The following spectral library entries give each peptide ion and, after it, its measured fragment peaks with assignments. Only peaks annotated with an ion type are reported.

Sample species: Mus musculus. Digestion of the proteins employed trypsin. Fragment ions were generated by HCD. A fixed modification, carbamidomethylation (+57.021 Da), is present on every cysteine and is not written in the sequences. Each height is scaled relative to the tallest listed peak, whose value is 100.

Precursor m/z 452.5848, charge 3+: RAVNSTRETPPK
• 101.108=3 K immonium
• 102.055=8 E immonium
• 129.103=86 y1-H2O
• 130.087=25 y1-NH3
• 147.113=35 y1
• 226.155=3 y2-H2O
• 228.146=3 b2
• 244.166=11 y2
• 327.214=5 b3
• 341.218=11 y3
• 384.709=3 b7-NH3(2+)
• 393.222=8 b7(2+)
• 441.257=3 b4
• 446.577=2 precursor-H2O(3+)
• 457.743=24 b8(2+)
• 499.262=20 b9-H2O(2+)
• 508.268=100 b9(2+)
Certainty: 99%

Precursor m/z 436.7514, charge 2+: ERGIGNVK
• 102.055=3 a1
• 129.102=100 y1-H2O
• 130.086=43 y1-NH3
• 147.113=52 y1
• 172.072=7 internal-GN
• 246.181=10 y2
• 269.124=3 b2-NH3
• 286.151=3 b2
• 372.229=7 y7(2+)
• 417.243=2 y4
• 427.746=6 precursor-H2O(2+)
• 428.237=2 precursor-NH3(2+)
• 513.278=12 b5
• 587.351=3 y6
• 599.326=13 a6
• 609.309=7 b6-H2O
• 610.295=3 b6-NH3
• 627.321=69 b6
• 698.394=42 a7
• 726.387=8 b7
Certainty: 99%